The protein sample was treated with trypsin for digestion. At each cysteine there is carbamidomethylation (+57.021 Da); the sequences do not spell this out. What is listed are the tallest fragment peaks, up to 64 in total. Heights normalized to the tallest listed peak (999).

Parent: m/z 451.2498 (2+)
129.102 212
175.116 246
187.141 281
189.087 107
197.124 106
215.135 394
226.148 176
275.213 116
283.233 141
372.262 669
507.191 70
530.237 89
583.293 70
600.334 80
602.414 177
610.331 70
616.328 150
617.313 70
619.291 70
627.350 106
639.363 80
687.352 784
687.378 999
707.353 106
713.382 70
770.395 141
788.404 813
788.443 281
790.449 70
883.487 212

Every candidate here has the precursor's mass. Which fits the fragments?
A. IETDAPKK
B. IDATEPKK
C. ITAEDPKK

Candidate C.

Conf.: 0.99
Assigned peaks: y6+ 687.38 | y7+ 788.40 | y3+ 372.26 | a2+ 187.14 | y1-H2O+ 129.10 | y5+ 616.33 | y7-H2O+ 770.40 | y2+ 275.21 | b5+ 530.24